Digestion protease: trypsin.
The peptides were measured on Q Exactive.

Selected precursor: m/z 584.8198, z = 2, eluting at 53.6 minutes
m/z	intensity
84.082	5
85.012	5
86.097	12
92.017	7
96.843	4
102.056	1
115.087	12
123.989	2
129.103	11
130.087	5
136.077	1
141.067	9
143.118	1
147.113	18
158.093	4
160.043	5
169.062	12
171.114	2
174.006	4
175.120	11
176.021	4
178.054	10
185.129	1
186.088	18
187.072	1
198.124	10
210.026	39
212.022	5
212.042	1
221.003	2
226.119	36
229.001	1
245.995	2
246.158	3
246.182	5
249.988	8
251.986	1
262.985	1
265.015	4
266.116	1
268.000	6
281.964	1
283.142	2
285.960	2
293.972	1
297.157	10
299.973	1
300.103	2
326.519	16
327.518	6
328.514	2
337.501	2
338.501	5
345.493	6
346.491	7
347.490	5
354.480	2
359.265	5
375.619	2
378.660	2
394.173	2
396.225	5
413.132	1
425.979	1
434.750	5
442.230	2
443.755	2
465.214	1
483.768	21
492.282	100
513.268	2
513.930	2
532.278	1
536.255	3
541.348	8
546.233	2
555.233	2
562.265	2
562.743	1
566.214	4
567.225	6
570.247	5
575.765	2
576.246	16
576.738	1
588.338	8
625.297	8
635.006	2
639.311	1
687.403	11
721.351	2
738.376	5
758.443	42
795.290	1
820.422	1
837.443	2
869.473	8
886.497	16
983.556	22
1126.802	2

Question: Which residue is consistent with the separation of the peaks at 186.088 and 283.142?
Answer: The spacing comes out at 97.054. That corresponds to proline (P), residue mass 97.053.

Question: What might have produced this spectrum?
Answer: ANPQAVNDLVK (99%)

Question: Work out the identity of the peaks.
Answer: imm. K-NH3 = 84.082, imm. L/I = 86.097, y1-H2O = 129.103, y1-NH3 = 130.087, AV-CO internal = 143.118, y1 = 147.113, a2 = 158.093, b2-NH3 = 169.062, AV internal = 171.114, b2 = 186.088, PQ-CO internal = 198.124, PQ internal = 226.119, y2 = 246.182, b3-NH3 = 266.116, b3 = 283.142, PQA internal = 297.157, y3 = 359.265, b4-NH3 = 394.173, PQAV internal = 396.225, y8-H2O²⁺ = 434.750, VNDL internal = 442.230, y8²⁺ = 443.755, b5-NH3 = 465.214, y9-NH3²⁺ = 483.768, y9²⁺ = 492.282, y5 = 588.338, PQAVND internal = 625.297, y6 = 687.403, y7 = 758.443, y8-NH3 = 869.473, y8 = 886.497, y9 = 983.556

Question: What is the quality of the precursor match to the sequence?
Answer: We calculate m/z 584.8197, so the error is +0.2 ppm.